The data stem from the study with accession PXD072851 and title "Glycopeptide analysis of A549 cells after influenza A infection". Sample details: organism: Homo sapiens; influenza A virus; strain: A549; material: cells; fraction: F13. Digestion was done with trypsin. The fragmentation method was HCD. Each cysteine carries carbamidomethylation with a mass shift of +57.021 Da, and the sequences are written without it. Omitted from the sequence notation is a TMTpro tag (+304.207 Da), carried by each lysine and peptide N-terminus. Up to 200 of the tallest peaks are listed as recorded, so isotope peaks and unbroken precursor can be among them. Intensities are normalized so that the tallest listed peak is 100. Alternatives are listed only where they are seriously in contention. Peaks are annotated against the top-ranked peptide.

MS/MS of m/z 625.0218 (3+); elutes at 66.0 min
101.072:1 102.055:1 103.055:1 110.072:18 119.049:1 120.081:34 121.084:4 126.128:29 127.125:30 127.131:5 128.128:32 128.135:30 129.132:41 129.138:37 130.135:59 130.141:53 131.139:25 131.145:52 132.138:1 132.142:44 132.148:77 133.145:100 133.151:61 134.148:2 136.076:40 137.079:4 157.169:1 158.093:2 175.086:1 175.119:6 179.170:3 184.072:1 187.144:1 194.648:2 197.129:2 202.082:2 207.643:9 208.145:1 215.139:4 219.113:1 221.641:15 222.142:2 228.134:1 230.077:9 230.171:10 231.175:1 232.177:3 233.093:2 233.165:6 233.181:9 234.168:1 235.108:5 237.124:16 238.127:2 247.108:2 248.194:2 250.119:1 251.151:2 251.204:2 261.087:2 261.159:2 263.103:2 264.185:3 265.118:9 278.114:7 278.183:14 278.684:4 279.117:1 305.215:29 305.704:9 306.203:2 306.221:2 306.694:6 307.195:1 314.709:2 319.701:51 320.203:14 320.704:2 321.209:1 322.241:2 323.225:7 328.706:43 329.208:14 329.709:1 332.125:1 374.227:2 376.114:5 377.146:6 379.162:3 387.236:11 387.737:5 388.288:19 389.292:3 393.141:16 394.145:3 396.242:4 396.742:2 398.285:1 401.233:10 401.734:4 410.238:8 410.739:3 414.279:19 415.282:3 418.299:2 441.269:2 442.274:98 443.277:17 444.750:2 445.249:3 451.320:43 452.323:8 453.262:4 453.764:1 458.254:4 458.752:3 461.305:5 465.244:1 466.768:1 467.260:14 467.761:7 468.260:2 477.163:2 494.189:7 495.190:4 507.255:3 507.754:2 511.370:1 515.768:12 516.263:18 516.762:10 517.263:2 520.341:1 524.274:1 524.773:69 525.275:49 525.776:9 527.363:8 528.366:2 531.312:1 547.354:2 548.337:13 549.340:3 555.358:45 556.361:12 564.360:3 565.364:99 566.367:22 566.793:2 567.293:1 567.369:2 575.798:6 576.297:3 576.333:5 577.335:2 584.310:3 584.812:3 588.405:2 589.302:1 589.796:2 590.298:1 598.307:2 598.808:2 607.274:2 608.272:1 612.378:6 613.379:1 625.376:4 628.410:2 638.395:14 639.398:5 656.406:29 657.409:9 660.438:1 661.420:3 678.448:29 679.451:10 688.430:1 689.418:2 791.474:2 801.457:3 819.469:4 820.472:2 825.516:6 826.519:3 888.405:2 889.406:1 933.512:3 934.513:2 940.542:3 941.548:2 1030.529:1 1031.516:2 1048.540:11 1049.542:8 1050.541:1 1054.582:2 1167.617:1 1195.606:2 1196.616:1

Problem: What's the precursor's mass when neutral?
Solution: M = (m/z − 1.00728) × 3 = 1872.044 Da.

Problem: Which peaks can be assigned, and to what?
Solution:
451.320: y1 +K
565.364: y2 +N
678.448: y3 +I
825.516: y4 +F
940.542: y5 +D
1054.582: y6 +N
442.274: b1 +H
221.641: b1++
555.358: b2 +L
278.183: b2++
656.406: b3 +T
328.706: b3++
819.469: b4 +Y
410.238: b4++
933.512: b5 +N
467.260: b5++
1048.540: b6 +D
524.773: b6++
1195.606: b7 +F
598.307: b7++
547.354: y2-H2O
548.337: y2-NH3
660.438: y3-H2O
661.420: y3-NH3
638.395: b3-H2O
319.701: b3-H2O++
801.457: b4-H2O
401.233: b4-H2O++
458.254: b5-H2O++
1030.529: b6-H2O
1031.516: b6-NH3
515.768: b6-H2O++
516.263: b6-NH3++
589.302: b7-H2O++
589.796: b7-NH3++
414.279: a1
527.363: a2
628.410: a3
791.474: a4
1167.617: a7
187.144: int. LT-CO
197.129: int. LT-H2O
202.082: int. ND-CO
215.139: int. LT
228.134: int. IN
230.077: int. ND
233.165: int. FI-CO
235.108: int. DF-CO
237.124: int. TY-CO
247.108: int. TY-H2O
250.119: int. YN-CO
261.159: int. FI
263.103: int. DF
265.118: int. TY
278.114: int. YN
377.146: int. NDF
379.162: int. TYN
393.141: int. YND
494.189: int. TYND
110.072: immonium H
120.081: immonium F
136.076: immonium Y
305.215: cleaved tag
126.128: reporter
127.125: reporter
127.131: reporter
128.128: reporter
128.135: reporter
129.132: reporter
129.138: reporter
130.135: reporter
130.141: reporter
131.139: reporter
131.145: reporter
132.138: reporter
132.142: reporter
132.148: reporter
133.145: reporter
133.151: reporter
134.148: reporter
121.084: immonium F isotope
137.079: immonium Y isotope
222.142: b1++ isotope
234.168: int. FI-CO isotope
238.127: int. TY-CO isotope
278.684: b2++ isotope
279.117: int. YN isotope
306.221: cleaved tag isotope
320.203: b3-H2O++ isotope
320.704: b3-H2O++ 2nd isotope
329.208: b3++ isotope
329.709: b3++ 2nd isotope
394.145: int. YND isotope
401.734: b4-H2O++ isotope
410.739: b4++ isotope
415.282: a1 isotope
443.277: b1 isotope
452.323: y1 isotope
458.752: b5-H2O++ isotope
467.761: b5++ isotope
468.260: b5++ 2nd isotope
495.190: int. TYND isotope
516.762: b6-NH3++ isotope
517.263: b6-NH3++ 2nd isotope
525.275: b6++ isotope
525.776: b6++ 2nd isotope
528.366: a2 isotope
549.340: y2-NH3 isotope
556.361: b2 isotope
566.367: y2 isotope
567.369: y2 2nd isotope
590.298: b7-NH3++ isotope
598.808: b7++ isotope
639.398: b3-H2O isotope
657.409: b3 isotope
679.451: y3 isotope
820.472: b4 isotope
826.519: y4 isotope
934.513: b5 isotope
941.548: y5 isotope
1049.542: b6 isotope
1050.541: b6 2nd isotope
1196.616: b7 isotope

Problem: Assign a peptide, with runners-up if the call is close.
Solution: HLTYNDFINK
Confidence in the match: almost certain

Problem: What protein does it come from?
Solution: DNA topoisomerase 2-beta (TOP2B, Q02880, Homo sapiens), residues 713 to 722.

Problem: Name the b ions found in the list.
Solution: b1, b2, b3, b4, b5, b6 and b7.